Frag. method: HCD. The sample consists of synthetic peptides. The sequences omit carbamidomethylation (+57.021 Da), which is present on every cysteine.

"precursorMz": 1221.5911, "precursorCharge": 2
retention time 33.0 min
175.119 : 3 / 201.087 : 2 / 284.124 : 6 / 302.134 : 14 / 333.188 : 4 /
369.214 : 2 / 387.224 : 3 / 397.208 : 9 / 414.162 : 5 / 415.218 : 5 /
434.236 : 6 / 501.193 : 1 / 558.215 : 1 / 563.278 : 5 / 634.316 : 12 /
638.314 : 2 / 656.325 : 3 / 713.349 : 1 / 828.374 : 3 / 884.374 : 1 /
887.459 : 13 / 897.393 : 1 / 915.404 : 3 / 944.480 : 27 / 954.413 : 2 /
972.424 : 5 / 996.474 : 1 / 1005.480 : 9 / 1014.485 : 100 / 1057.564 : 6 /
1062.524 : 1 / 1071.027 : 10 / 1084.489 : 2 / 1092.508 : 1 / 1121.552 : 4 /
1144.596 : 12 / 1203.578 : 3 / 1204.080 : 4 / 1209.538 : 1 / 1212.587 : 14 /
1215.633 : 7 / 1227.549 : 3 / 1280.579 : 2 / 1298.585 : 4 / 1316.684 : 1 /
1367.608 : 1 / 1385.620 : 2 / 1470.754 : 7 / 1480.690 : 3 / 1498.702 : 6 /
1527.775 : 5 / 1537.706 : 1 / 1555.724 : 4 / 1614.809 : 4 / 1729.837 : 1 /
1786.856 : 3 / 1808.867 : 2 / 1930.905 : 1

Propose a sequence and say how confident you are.
AETLPGSGDSGPGTASLGPGVAETGTR
Probability correct: 99%

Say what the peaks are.
175.119 (y1) | 201.087 (b2) | 284.124 (b3-H2O) | 302.134 (b3) | 333.188 (y3) | 369.214 (int. TLPG) | 387.224 (a4) | 397.208 (b4-H2O) | 414.162 (int. PGSGD) | 415.218 (b4) | 434.236 (y4) | 501.193 (int. PGSGDS) | 563.278 (y5) | 634.316 (y6) | 638.314 (b7-H2O) | 656.325 (b7) | 713.349 (b8) | 828.374 (b9) | 887.459 (y9) | 897.393 (b10-H2O) | 915.404 (b10) | 944.480 (y10) | 954.413 (b11-H2O) | 972.424 (b11) | 1005.480 (y23-H2O++) | 1014.485 (y23++) | 1057.564 (y11) | 1071.027 (y24++) | 1121.552 (y25++) | 1144.596 (y12) | 1209.538 (b14-H2O) | 1212.587 (prec-H2O++) | 1215.633 (y13) | 1227.549 (b14) | 1280.579 (b15-H2O) | 1298.585 (b15) | 1316.684 (y14) | 1367.608 (b16-H2O) | 1385.620 (b16) | 1470.754 (y16) | 1480.690 (b17-H2O) | 1498.702 (b17) | 1527.775 (y17) | 1537.706 (b18-H2O) | 1555.724 (b18) | 1614.809 (y18) | 1729.837 (y19) | 1786.856 (y20) | 1808.867 (b21) | 1930.905 (y22)

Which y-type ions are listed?
y1, y3, y4, y5, y6, y9, y10, y11, y12, y13, y14, y16, y17, y18, y19, y20, y22, y23, y24 and y25.